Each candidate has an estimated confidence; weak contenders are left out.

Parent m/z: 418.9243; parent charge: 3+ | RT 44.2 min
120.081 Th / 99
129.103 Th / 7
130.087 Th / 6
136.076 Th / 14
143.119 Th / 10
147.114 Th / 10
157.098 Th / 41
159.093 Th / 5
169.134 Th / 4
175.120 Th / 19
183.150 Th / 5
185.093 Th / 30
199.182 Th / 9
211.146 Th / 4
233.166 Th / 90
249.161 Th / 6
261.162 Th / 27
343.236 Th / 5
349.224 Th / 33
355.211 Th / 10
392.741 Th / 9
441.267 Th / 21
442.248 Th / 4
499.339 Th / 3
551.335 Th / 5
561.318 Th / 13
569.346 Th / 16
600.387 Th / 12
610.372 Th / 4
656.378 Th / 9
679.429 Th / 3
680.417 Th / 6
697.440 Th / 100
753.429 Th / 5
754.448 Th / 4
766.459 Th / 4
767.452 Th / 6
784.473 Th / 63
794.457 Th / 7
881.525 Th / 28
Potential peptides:
1. FIIPSPTRPVK: very strong
Modified residues: none | Monoisotopic mass: 1253.7496 Da | Error: +1.2 ppm | Backbone bonds with an ion: 8 of 10 | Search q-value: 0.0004 | Protein: Apolipoprotein B-100 isoform X1 (APOB, A0A6J2FF83) | Protein positions: 920-930 | Observed mass: 1253.751 Da
Fragment assignments:
120.081 Th / 99 (imm F)
129.103 Th / 7 (y1-H2O)
130.087 Th / 6 (y1-NH3)
136.076 Th / 14 (none)
143.119 Th / 10 (none)
147.114 Th / 10 (y1)
157.098 Th / 41 (PS-CO internal)
159.093 Th / 5 (none)
169.134 Th / 4 (none)
175.120 Th / 19 (none)
183.150 Th / 5 (IP-CO internal)
185.093 Th / 30 (PS internal)
199.182 Th / 9 (none)
211.146 Th / 4 (IP internal)
233.166 Th / 90 (a2)
249.161 Th / 6 (none)
261.162 Th / 27 (b2)
343.236 Th / 5 (y3)
349.224 Th / 33 (y6^2)
355.211 Th / 10 (PTR internal)
392.741 Th / 9 (y7^2)
441.267 Th / 21 (y8^2)
442.248 Th / 4 (none)
499.339 Th / 3 (y4)
551.335 Th / 5 (PTRPV internal)
561.318 Th / 13 (none)
569.346 Th / 16 (none)
600.387 Th / 12 (y5)
610.372 Th / 4 (none)
656.378 Th / 9 (none)
679.429 Th / 3 (y6-H2O)
680.417 Th / 6 (y6-NH3)
697.440 Th / 100 (y6)
753.429 Th / 5 (none)
754.448 Th / 4 (none)
766.459 Th / 4 (y7-H2O)
767.452 Th / 6 (y7-NH3)
784.473 Th / 63 (y7)
794.457 Th / 7 (none)
881.525 Th / 28 (y8)

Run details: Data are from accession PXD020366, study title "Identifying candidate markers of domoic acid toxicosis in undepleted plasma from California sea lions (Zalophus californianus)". Source organism: Zalophus californianus. The sample: material: plasma, undepleted. The protein sample was treated with trypsin for digestion. Measurements were performed with Orbitrap Fusion Lumos as the instrument.